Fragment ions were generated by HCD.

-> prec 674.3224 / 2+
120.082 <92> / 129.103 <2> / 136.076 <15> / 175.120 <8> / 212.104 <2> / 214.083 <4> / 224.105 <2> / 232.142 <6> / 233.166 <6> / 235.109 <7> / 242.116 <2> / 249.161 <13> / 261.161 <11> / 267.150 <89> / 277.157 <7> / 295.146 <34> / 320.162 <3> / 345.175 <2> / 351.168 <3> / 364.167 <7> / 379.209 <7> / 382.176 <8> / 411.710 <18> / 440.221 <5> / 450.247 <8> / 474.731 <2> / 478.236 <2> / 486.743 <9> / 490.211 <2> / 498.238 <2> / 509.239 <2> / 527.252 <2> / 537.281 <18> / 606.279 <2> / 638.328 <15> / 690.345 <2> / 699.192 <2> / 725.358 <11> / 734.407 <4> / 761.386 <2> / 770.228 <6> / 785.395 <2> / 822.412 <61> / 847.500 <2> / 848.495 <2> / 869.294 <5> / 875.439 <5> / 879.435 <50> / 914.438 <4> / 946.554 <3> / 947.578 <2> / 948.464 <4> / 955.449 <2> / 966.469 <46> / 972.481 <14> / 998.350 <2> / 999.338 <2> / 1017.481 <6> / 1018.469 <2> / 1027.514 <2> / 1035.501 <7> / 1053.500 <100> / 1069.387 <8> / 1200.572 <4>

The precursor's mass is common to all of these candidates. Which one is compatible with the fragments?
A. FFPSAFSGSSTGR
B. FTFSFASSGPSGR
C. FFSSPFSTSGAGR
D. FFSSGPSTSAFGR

(D)
Looking at matched b and y ions, we get 6 for A, 3 for B, 10 for C and 17 for D.

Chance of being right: 0.99
Matched peaks: {"120.08": "imm F", "175.12": "y(1)", "224.11": "internal SGP-H2O", "232.14": "y(2)", "235.11": "internal FS", "242.12": "internal SGP", "267.15": "a(2)", "295.15": "b(2)", "364.17": "b(3)-H2O", "379.21": "y(3)", "382.18": "b(3)", "411.71": "y(8)(2+)", "440.22": "y(9)(2+)", "450.25": "y(4)", "474.73": "y(10)-H2O(2+)", "527.25": "y(11)(2+)", "537.28": "y(5)", "638.33": "y(6)", "725.36": "y(7)", "822.41": "y(8)", "879.44": "y(9)", "948.46": "y(10)-H2O", "966.47": "y(10)", "1035.50": "y(11)-H2O", "1053.50": "y(11)", "1200.57": "y(12)"}